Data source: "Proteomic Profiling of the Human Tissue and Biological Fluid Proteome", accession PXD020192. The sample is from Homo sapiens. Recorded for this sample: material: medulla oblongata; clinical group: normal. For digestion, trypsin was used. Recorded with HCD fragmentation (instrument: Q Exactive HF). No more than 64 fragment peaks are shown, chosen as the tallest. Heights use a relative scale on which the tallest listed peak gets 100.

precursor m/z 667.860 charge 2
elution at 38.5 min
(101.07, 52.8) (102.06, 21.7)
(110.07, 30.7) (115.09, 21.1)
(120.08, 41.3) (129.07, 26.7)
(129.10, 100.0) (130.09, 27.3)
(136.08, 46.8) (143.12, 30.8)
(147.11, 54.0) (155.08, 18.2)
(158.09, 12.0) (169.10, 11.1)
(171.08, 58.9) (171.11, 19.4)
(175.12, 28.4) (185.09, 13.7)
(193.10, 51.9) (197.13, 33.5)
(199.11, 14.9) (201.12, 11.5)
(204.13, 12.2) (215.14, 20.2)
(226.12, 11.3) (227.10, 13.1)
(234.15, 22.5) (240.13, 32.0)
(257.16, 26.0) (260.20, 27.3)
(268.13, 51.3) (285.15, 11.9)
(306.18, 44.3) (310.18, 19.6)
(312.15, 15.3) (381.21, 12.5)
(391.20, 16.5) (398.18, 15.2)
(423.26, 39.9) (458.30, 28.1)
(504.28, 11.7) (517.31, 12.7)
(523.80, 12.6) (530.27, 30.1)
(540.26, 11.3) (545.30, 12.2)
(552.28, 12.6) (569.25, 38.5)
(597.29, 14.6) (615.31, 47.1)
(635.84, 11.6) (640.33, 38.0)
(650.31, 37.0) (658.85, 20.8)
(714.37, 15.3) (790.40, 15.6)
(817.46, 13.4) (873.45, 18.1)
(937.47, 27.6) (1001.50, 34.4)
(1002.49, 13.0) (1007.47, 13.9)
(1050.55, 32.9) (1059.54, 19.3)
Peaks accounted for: no assignments
Match: no peptide assigned
Measured neutral mass: 1333.705 Da